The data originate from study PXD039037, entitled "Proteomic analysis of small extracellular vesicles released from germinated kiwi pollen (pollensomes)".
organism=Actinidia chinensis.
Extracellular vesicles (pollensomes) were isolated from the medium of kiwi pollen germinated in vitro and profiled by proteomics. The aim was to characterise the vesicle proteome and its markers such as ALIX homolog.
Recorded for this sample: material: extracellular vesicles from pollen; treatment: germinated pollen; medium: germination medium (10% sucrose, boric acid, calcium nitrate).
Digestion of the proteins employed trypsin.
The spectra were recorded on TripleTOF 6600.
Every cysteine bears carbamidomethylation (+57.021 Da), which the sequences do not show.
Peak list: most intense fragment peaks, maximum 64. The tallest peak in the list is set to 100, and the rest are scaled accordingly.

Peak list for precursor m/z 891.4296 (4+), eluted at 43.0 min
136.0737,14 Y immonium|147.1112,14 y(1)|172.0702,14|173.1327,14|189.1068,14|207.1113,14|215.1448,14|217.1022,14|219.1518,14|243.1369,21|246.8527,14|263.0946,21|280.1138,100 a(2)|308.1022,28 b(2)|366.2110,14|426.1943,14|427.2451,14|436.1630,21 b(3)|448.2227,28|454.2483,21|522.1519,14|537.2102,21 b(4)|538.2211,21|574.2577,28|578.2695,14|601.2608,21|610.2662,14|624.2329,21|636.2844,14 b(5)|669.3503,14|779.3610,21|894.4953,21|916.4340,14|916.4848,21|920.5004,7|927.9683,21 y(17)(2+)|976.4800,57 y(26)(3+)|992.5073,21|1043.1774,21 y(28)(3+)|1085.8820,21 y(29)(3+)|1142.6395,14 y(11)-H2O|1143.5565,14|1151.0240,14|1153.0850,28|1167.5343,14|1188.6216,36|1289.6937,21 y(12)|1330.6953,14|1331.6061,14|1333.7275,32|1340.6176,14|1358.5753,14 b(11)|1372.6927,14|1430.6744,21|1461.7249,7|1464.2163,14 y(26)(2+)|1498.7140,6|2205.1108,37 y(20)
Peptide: CFQTVTCYQAVVNHLEDAHEQIDTAISTALK
Probability: 0.90
Not ruled out: none found
Mods: only the fixed ones
Chemical formula: C153H240N42O52S2
Theoretical neutral mass: 3561.6868 Da
Precursor error: +0.7 ppm
Share of listed intensity explained: 37%
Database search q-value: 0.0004
Observed mass: 3561.689 Da
Order not shown by the fragments: C1-F2, T6-V11, V12-H14, L15-H19, E20-L30